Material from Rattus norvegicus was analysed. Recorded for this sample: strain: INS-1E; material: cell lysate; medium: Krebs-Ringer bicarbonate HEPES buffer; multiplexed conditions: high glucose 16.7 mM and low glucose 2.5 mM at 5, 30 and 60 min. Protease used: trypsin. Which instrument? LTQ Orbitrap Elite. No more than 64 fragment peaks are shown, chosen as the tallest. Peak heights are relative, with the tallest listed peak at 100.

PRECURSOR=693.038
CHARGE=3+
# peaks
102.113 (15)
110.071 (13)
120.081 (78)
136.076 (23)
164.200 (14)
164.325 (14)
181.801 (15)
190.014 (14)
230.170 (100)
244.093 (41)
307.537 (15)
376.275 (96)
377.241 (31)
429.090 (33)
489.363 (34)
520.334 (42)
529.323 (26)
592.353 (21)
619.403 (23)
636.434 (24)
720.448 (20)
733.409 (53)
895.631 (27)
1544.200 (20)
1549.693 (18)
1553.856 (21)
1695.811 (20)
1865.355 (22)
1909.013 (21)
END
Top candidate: (tmt)-IADFGFSNEFTVGSK(tmt)
Assignment confidence: high
Alternatives: none in contention
Theoretical neutral mass: 2076.0934 Da
Cleavages seen: 6 of 14
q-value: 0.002
Source protein: MAP/microtubule affinity-regulating kinase 3 (Mark3, F1M836)
Location: 186-200
Organism: Rattus norvegicus
Precursor neutral mass: 2076.092 Da
Residues whose order the peaks leave open: I1-D3, F4-G5, F6-F10, G13-S14
Marked peaks:
230.170,tag ion
376.275,y1
120.081,immonium F
733.409,b5
520.334,y3
529.323,b3
619.403,y4
720.448,y5